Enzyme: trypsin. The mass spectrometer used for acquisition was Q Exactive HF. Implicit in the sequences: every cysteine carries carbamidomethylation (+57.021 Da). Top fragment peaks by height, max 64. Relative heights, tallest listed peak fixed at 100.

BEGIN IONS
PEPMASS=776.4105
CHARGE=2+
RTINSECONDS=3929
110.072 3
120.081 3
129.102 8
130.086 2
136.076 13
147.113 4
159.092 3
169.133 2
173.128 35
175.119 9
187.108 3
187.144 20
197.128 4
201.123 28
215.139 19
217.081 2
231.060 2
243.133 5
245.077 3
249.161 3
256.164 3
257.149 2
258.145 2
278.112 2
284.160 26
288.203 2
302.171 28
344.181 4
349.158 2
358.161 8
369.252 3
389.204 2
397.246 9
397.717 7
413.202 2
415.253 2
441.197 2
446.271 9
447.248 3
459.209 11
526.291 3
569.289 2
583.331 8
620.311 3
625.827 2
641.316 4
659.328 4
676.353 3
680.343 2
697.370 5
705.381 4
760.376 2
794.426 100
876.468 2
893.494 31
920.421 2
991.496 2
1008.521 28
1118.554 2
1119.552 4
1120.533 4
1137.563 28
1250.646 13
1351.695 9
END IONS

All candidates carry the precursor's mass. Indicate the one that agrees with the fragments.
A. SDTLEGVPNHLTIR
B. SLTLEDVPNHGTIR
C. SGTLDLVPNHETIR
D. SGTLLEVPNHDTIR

B
Matched b and y fragment ions: 2 for A, 20 for B, 2 for C and 2 for D.

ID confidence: 0.99
Peak assignments: imm H 110.072; int. VP-CO 169.133; a2 173.128; y1 175.119; int. LT-CO 187.144; int. VP 197.128; b2 201.123; int. LT 215.139; int. ED-CO 217.081; int. LE 243.133; int. ED 245.077; b3-H2O 284.160; y2 288.203; b3 302.171; int. TLE 344.181; int. LED 358.161; y7-NH3(2+) 389.204; b4-H2O 397.246; y7(2+) 397.717; b4 415.253; int. EDVP 441.197; y4 446.271; y8(2+) 447.248; int. TLED 459.209; b5-H2O 526.291; y10(2+) 569.289; y5 583.331; int. PNHGTI 620.311; y11(2+) 625.827; b6-H2O 641.316; b6 659.328; y12(2+) 676.353; y6-NH3 680.343; y6 697.370; y7 794.426; y8-NH3 876.468; y8 893.494; y9-NH3 991.496; y9 1008.521; y10-H2O 1119.552; y10-NH3 1120.533; y10 1137.563; y11 1250.646; y12 1351.695